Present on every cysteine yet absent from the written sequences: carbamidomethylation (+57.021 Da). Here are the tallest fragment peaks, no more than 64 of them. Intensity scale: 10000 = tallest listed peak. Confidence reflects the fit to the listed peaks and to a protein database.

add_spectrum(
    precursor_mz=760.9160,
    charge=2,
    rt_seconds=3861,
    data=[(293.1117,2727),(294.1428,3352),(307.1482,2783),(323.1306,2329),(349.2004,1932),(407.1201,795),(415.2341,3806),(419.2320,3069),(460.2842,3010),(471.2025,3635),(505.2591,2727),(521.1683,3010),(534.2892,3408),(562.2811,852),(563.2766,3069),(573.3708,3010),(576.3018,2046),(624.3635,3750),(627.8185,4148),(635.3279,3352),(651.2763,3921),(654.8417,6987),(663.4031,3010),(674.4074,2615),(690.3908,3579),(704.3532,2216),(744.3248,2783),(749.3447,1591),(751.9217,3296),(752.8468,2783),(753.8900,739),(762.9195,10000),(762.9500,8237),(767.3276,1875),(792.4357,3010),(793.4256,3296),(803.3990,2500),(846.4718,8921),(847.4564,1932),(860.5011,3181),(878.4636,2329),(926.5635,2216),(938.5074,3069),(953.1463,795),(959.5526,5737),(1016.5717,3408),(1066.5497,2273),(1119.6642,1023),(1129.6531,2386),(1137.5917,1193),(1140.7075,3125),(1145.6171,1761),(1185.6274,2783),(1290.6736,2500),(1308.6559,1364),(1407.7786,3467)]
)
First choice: IVYEGLN(+0.98)GTILTAR - low, 50%; else IVYEGLN(+0.98)GTIITAR - low, 50%
Mass alone cannot separate the I and L versions.
Observed mass: 1519.817 Da
Ions assigned (first sequence): 846.4718: y(8) | 654.8417: y(12)(2+) | 959.5526: y(9) | 534.2892: a(5) | 1016.5717: y(10) | 751.9217: p-H2O(2+) | 460.2842: y(4) | 573.3708: y(5) | 505.2591: b(4) | 674.4074: y(6) | 1290.6736: y(12)-H2O | 1145.6171: y(11) | 1308.6559: y(12) | 562.2811: b(5)

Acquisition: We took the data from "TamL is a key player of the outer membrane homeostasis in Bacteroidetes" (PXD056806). organism=Flavobacterium johnsoniae. Experimental condition: medium: CYE medium. The peptides result from digestion with trypsin. The spectra were recorded on timsTOF Pro.